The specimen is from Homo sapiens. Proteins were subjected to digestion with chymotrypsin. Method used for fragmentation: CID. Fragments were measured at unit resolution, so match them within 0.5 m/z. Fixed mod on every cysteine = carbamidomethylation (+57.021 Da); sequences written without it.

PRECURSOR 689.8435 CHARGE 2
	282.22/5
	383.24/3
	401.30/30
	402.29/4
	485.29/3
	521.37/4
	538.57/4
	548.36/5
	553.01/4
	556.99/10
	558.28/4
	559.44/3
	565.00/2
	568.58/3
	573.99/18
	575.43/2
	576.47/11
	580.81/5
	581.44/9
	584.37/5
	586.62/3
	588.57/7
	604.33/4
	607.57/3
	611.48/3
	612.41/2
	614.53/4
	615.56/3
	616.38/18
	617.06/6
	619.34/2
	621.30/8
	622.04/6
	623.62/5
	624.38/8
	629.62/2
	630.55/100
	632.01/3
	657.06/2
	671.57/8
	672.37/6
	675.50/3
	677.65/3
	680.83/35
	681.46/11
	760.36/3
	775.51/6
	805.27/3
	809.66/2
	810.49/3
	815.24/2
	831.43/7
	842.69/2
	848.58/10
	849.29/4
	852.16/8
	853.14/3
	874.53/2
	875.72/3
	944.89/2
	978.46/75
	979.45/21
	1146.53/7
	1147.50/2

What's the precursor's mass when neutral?
1377.672 Da, calculated as (m/z − 1.00728) × 2.

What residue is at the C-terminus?
T, threonine.

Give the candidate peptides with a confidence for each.
1) SCEQVRAFPALT - very high, 99%

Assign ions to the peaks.
mz,ion
401.30,y4
548.36,y5
619.34,y6
775.51,y7
874.53,y8
604.33,b5
760.36,b6
831.43,b7
978.46,b8
1146.53,b10
573.99,b10++
630.55,b11++
383.24,y4-H2O
680.83,prec-H2O++
402.29,y4 M+1
979.45,b8 M+1
1147.50,b10 M+1